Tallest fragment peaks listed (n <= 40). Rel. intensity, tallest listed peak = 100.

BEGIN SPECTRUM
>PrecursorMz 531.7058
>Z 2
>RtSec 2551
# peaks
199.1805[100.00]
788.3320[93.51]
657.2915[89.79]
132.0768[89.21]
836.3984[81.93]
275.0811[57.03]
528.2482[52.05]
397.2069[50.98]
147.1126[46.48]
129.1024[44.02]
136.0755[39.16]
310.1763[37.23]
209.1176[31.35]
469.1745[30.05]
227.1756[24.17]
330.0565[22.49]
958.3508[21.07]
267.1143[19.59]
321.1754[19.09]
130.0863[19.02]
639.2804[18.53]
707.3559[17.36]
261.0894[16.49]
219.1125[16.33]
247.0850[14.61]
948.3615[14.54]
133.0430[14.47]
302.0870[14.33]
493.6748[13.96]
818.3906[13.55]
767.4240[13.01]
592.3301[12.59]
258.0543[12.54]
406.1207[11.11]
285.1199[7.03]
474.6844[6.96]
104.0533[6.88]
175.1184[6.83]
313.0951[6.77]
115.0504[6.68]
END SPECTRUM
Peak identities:
M immonium	104.0533
y1-H2O	129.1024
y1-NH3	130.0863
C(cam) immonium	133.0430
Y immonium	136.0755
y1	147.1126
a2	247.0850
b2-NH3	258.0543
internal ME	261.0894
b2	275.0811
y2	310.1763
y3	397.2069
b3	406.1207
y7^2+	474.6844
y4	528.2482
y5-H2O	639.2804
y5	657.2915
y6	788.3320
y7	948.3615
Interpretation: NC[+57.0215]MEMSYK
ID confidence: 0.99
Modifications: carbamidomethylation on C2; Bonds covered: 7 of 7; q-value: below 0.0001; Protein: Beta-1,6-galactofuranosyltransferase (BSQ49_04365, A0A3S6QNG2); Protein's organism: Liquorilactobacillus hordei; Order taken from the database: none
Likely interfering peptide: LIEDGTISSK [z=2] - b2 227.1756, y3 321.1754, y6 592.3301, y7 707.3559, y8 836.3984

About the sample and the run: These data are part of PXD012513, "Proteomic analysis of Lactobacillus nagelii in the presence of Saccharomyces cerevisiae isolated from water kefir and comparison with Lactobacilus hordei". Label-free proteomics of water kefir lactic acid bacteria (Lactobacillus nagelii and Lactobacillus hordei) grown alone or in co-culture with Saccharomyces cerevisiae, to predict metabolic exchange between bacteria and yeast. Cultures were grown in water kefir medium for 10 h in triplicate; this dataset holds a single-culture L. hordei run. Proteins were subjected to digestion with trypsin. Setup: Q Exactive HF, HCD.